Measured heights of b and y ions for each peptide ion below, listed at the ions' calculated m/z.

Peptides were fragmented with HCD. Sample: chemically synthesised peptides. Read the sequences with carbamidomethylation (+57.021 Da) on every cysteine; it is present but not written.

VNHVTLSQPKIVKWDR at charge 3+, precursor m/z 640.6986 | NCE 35
* 175.119; 100 = y1
* 214.119; 7 = b2
* 351.178; 75 = b3
* 408.740; 5 = y6++
* 450.246; 13 = b4
* 472.787; 8 = y7++
* 476.225; 15 = y3
* 521.314; 34 = y8++
* 551.294; 6 = b5
* 604.320; 32 = y4
* 628.859; 15 = y10++
* 664.378; 5 = b6
* 685.401; 19 = y11++
* 703.389; 58 = y5
* 735.925; 50 = y12++
* 751.410; 6 = b7
* 785.459; 34 = y13++
* 816.473; 55 = y6
* 853.989; 7 = y14++
* 879.468; 6 = b8
* 944.568; 16 = y7
* 1041.620; 73 = y8
* 1256.711; 11 = y10
* 1470.843; 8 = y12

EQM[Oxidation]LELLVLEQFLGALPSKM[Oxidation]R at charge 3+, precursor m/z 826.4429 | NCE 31
* 175.119; 15 = y1
* 258.108; 39 = b2
* 317.671; 10 = y5++
* 322.154; 4 = y2
* 405.144; 17 = b3
* 438.242; 7 = y8++
* 450.249; 3 = y3
* 494.784; 8 = y9++
* 537.281; 8 = y4
* 632.348; 13 = y11++
* 634.334; 100 = y5
* 647.271; 6 = b5
* 696.869; 13 = y12++
* 747.418; 29 = y6
* 753.411; 25 = y13++
* 760.355; 8 = b6
* 802.945; 33 = y14++
* 818.455; 18 = y7
* 859.487; 30 = y15++
* 873.439; 13 = b7
* 875.477; 93 = y8
* 916.029; 27 = y16++
* 972.507; 18 = b8
* 980.550; 26 = y17++
* 988.561; 44 = y9
* 1037.093; 11 = y18++
* 1078.587; 7 = b19++
* 1110.610; 9 = y19++
* 1135.629; 29 = y10
* 1263.688; 19 = y11
* 1392.730; 16 = y12
* 1505.814; 12 = y13
* 1604.883; 3 = y14

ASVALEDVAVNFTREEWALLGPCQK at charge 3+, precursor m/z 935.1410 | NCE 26
* 147.113; 18 = y1
* 159.076; 11 = b2
* 258.145; 31 = b3
* 275.171; 6 = y2
* 329.182; 46 = b4
* 442.266; 16 = b5
* 532.255; 47 = y4
* 571.309; 8 = b6
* 589.276; 100 = y5
* 686.336; 11 = b7
* 702.360; 37 = y6
* 785.404; 18 = b8
* 794.401; 12 = y13++
* 815.444; 28 = y7
* 856.441; 10 = b9
* 866.431; 20 = b16++
* 886.482; 24 = y8
* 924.957; 23 = y15++
* 974.491; 21 = y16++
* 994.989; 17 = b18++
* 1010.009; 34 = y17++
* 1051.531; 9 = b19++
* 1059.544; 19 = y18++
* 1072.561; 15 = y9
* 1117.057; 27 = y19++
* 1181.578; 54 = y20++
* 1238.120; 17 = y21++
* 1265.126; 19 = b23++
* 1273.639; 14 = y22++

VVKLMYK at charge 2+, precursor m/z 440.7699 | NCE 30
* 147.113; 17 = y1
* 199.144; 19 = b2
* 310.176; 20 = y2
* 327.239; 1 = b3
* 341.701; 17 = y5++
* 391.236; 14 = y6++
* 440.323; 4 = b4
* 441.217; 21 = y3
* 554.301; 42 = y4
* 571.364; 2 = b5
* 682.396; 100 = y5
* 781.464; 32 = y6

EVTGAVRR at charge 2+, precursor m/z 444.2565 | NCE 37
* 175.119; 100 = y1
* 330.201; 26 = y6++
* 558.347; 17 = y5
* 659.395; 18 = y6

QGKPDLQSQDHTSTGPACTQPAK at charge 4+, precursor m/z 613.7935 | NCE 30
* 147.113; 13 = y1
* 186.087; 2 = b2
* 218.150; 4 = y2
* 314.182; 4 = b3
* 315.203; 77 = y3
* 320.177; 2 = b6++
* 352.673; 11 = y6++
* 436.718; 54 = y8++
* 443.261; 7 = y4
* 465.229; 11 = y9++
* 474.892; 2 = b13+++
* 527.581; 5 = b15+++
* 544.309; 47 = y5
* 559.932; 3 = b16+++
* 605.276; 20 = y17+++
* 609.793; 16 = y12++
* 617.794; 3 = b11++
* 639.346; 5 = b6
* 668.318; 4 = b12++
* 678.322; 3 = y13++
* 681.313; 5 = y19+++
* 704.340; 100 = y6
* 711.834; 3 = b13++
* 713.664; 4 = y20+++
* 735.836; 8 = y14++
* 762.358; 3 = b14++
* 769.354; 5 = b22+++
* 775.369; 59 = y22+++
* 775.377; 59 = y7
* 790.869; 82 = b15++
* 839.395; 2 = b16++
* 843.381; 19 = y16++
* 872.429; 19 = y8
* 874.914; 14 = b17++
* 907.410; 2 = y17++
* 929.451; 7 = y9
* 1030.499; 5 = y10
* 1069.992; 4 = y20++
* 1117.531; 5 = y11

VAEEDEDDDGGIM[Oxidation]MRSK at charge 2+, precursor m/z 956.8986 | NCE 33
* 147.113; 8 = y1
* 171.113; 90 = b2
* 234.145; 8 = y2
* 300.155; 46 = b3
* 390.246; 23 = y3
* 429.198; 11 = b4
* 521.286; 27 = y4
* 544.225; 27 = b5
* 668.322; 38 = y5
* 742.803; 12 = y13++
* 807.325; 12 = y14++
* 838.427; 28 = y7
* 840.330; 12 = b15++
* 871.846; 42 = y15++
* 895.449; 100 = y8
* 903.321; 11 = b8
* 907.364; 43 = y16++
* 1010.476; 48 = y9
* 1125.503; 44 = y10
* 1240.530; 35 = y11
* 1369.572; 14 = y12
* 1484.599; 28 = y13

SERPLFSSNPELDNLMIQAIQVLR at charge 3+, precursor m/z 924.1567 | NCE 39
* 175.119; 83 = y1
* 217.082; 12 = b2
* 288.203; 39 = y2
* 373.183; 34 = b3
* 387.271; 10 = y3
* 409.214; 8 = b7++
* 515.330; 31 = y4
* 583.320; 18 = b5
* 628.414; 29 = y5
* 699.451; 52 = y6
* 730.388; 26 = b6
* 817.420; 9 = b7
* 827.510; 77 = y7
* 904.452; 15 = b8
* 940.594; 85 = y8
* 977.525; 9 = y17++
* 1018.495; 100 = b9
* 1071.634; 89 = y9
* 1184.718; 12 = y10
* 1244.591; 27 = b11
* 1298.761; 17 = y11
* 1357.675; 9 = b12
* 1413.788; 17 = y12
* 1472.702; 19 = b13
* 1586.745; 10 = b14
* 1699.829; 8 = b15